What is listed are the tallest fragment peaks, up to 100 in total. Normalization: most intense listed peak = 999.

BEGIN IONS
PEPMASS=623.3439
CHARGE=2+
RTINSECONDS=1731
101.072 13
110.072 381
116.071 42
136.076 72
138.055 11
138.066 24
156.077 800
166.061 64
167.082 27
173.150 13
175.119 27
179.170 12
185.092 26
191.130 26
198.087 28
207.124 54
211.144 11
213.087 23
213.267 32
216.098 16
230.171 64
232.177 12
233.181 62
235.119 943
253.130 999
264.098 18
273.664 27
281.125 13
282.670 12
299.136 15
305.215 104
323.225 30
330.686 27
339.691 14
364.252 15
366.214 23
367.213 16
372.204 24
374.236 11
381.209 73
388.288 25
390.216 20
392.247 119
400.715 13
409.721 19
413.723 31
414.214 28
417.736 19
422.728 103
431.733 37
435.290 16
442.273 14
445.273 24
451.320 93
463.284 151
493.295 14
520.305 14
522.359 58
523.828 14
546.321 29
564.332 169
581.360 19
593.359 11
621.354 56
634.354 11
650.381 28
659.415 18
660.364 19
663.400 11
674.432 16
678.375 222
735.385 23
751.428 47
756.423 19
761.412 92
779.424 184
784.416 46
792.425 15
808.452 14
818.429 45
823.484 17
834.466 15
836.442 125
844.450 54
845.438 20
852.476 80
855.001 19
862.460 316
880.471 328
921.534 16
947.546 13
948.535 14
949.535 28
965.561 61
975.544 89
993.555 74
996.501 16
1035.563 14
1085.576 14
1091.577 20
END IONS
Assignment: [TMTpro]-SATNTTLPH, 99%
PTMs: a TMTpro tag on the N-terminus; Chemical formula: C47[13C]7H89N13[15N]2O18; Monoisotopic mass: 1244.6686 Da; Explained intensity: 72%; Cleavages seen: 8 of 8; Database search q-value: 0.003; Protein: Transcriptional repressor p66-beta (GATAD2B, Q8WXI9); Neutral mass: 1244.673 Da; Termini: one end was not made by the enzyme; Order taken from the database: none
Annotation: 156.077 -> y1 | 253.130 -> y2 | 366.214 -> y3 | 392.247 -> b1 | 463.284 -> b2 | 564.332 -> b3 | 678.375 -> b4 | 779.424 -> b5 | 880.471 -> b6 | 993.555 -> b7 | 138.066 -> y1-H2O | 235.119 -> y2-H2O | 445.273 -> b2-H2O | 546.321 -> b3-H2O | 660.364 -> b4-H2O | 761.412 -> b5-H2O | 862.460 -> b6-H2O | 975.544 -> b7-H2O | 364.252 -> a1 | 435.290 -> a2 | 650.381 -> a4 | 751.428 -> a5 | 852.476 -> a6 | 965.561 -> a7 | 198.087 -> internal-TN-H2O | 211.144 -> internal-LP | 216.098 -> internal-TN | 110.072 -> H immonium | 305.215 -> cleaved tag

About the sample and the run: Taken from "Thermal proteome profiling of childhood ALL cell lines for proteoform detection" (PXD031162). organism=Homo sapiens. Sample conditions: material: cells; health: childhood B cell precursor acute lymphoblastic leukemia; extract: soluble protein after heat treatment; fraction: 55. The sample was digested using trypsin. The instrument in this experiment was Q Exactive HF; ions were fragmented by HCD.